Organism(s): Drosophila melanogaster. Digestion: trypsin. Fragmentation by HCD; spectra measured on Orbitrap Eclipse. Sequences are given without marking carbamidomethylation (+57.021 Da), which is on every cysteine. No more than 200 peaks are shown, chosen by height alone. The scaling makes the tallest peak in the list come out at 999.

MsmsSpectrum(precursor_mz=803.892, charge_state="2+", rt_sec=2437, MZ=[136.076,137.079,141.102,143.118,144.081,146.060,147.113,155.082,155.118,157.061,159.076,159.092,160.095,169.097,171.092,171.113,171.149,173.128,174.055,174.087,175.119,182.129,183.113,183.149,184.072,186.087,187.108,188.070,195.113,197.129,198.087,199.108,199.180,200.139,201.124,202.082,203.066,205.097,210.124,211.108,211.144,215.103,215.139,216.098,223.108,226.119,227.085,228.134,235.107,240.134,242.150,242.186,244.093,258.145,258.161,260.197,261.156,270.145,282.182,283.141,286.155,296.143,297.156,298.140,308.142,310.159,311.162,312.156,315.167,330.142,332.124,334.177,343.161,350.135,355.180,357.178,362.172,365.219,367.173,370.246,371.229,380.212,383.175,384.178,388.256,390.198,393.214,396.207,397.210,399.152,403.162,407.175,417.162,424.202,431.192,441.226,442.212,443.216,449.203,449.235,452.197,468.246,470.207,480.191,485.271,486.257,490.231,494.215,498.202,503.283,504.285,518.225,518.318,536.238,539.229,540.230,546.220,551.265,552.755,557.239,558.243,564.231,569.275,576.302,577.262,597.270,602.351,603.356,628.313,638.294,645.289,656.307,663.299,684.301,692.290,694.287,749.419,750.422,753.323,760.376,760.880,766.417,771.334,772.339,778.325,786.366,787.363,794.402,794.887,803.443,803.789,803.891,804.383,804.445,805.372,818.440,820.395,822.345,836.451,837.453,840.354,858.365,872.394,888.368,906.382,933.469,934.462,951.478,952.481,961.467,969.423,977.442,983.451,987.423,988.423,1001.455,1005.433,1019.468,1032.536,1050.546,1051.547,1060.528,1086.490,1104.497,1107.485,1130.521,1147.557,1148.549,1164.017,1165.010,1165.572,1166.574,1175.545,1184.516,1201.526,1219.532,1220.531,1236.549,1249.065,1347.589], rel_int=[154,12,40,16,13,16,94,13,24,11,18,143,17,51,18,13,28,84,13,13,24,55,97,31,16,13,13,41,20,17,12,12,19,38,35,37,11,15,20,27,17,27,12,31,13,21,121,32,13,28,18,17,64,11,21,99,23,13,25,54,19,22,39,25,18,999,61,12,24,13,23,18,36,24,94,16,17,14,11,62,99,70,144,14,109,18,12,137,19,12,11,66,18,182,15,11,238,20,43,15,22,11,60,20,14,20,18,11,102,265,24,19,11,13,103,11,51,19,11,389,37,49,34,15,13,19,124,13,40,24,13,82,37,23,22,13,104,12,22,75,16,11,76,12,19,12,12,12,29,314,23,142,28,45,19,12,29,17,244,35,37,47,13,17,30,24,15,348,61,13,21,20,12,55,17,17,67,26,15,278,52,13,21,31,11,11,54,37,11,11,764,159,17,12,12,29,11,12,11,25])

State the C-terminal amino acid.
K, lysine.

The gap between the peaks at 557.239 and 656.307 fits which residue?
A difference of 99.068 is observed; it matches valine (V), residue mass 99.068.

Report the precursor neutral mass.
1605.769 Da, from (m/z − 1.00728) × 2.

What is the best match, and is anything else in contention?
SK(+226.08)DVDSFVDQLK (prob. 90%)

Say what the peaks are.
147.113 y1; 187.108 internal DV-28; 203.066 internal DS; 215.103 internal DV; 216.098 internal DQ-28; 235.107 internal SF; 242.150 internal QL; 242.186 y2-18; 244.093 internal DQ; 260.197 y2; 332.124 internal DSF-18; 334.177 internal SFV; 343.161 internal VDQ; 350.135 internal DSF; 357.178 internal DQL; 362.172 internal FVD; 370.246 y3-18; 371.229 y3-17; 388.256 y3; 417.162 internal DVDS; 424.202 b2-18; 442.212 b2; 443.216 b2 iso1; 449.203 internal VDSF; 470.207 internal K(+226.08)D; 485.271 y4-18; 486.257 y4-17; 490.231 internal FVDQ; 494.215 b7-18^2+; 503.283 y4; 504.285 y4 iso1; 539.229 b3-18; 540.230 b3-18 iso1; 552.755 b8^2+; 557.239 b3; 558.243 b3 iso1; 569.275 internal K(+226.08)DV; 602.351 y5; 603.356 y5 iso1; 628.313 a4; 638.294 b4-18; 656.307 b4; 684.301 internal K(+226.08)DVD; 749.419 y6; 750.422 y6 iso1; 753.323 b5-18; 760.376 y11^2+; 760.880 y11^2+ iso1; 771.334 b5; 772.339 b5 iso1; 794.887 prec-18^2+; 803.891 prec^2+; 818.440 y7-18; 836.451 y7; 837.453 y7 iso1; 840.354 b6-18; 858.365 b6; 933.469 y8-18; 951.478 y8; 952.481 y8 iso1; 977.442 a7; 987.423 b7-18; 988.423 b7-18 iso1; 1005.433 b7; 1032.536 y9-18; 1050.546 y9; 1051.547 y9 iso1; 1086.490 b8-18; 1104.497 b8; 1147.557 y10-18; 1165.572 y10; 1166.574 y10 iso1; 1201.526 b9-18; 1219.532 b9; 1220.531 b9 iso1; 1347.589 b10

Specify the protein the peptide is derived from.
Coatomer subunit delta (deltaCOP, Q9W555), residues 242 to 253; number of other genes with the same peptide: 1.

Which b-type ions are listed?
b2, b3, b4, b5, b6, b7, b8, b9 and b10.